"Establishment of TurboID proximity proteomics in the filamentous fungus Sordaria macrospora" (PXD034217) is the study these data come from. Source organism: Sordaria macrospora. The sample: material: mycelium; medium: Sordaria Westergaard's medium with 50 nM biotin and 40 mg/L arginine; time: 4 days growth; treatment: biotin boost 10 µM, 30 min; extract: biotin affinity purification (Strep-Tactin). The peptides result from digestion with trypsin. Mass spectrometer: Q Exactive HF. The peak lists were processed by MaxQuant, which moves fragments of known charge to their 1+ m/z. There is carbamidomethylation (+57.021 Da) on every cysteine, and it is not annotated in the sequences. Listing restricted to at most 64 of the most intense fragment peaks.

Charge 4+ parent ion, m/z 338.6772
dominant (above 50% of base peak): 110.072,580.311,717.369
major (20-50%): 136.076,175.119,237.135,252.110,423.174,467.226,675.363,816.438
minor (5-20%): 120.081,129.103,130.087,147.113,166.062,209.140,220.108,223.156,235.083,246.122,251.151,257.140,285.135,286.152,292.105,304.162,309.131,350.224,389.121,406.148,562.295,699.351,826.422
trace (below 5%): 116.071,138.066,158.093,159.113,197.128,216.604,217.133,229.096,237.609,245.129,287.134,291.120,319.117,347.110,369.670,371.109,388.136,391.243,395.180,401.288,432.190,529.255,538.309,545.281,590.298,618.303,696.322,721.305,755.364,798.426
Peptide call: NHGNIVHLYER
Probability: 99%
Formula: C59H90N20O17
Precursor mass error: +0.3 ppm
Matched intensity: 70%
Backbone bonds with an ion: 9 of 10
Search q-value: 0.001
Source protein: Pyruvate carboxylase (SMACR_05967, A0A8S8ZUM7)
Protein's organism: Sordaria macrospora
Observed mass: 1350.680 Da
Termini: one end was not made by the enzyme
Order not fixed by the main ion series: N1-H2
Identified fragments:
mz,ion
175.119,y1
304.162,y2
467.226,y3
580.311,y4
717.369,y5
816.438,y6
252.110,b2
309.131,b3
423.174,b4
158.093,y1-NH3
286.152,y2-H2O
287.134,y2-NH3
562.295,y4-H2O
798.426,y6-H2O
235.083,b2-NH3
291.120,b3-H2O
292.105,b3-NH3
406.148,b4-NH3
618.303,b6-NH3
755.364,b7-NH3
395.180,a4
209.140,int. VH-CO
223.156,int. HL-CO
237.135,int. VH
251.151,int. HL
110.072,imm. H
136.076,imm. Y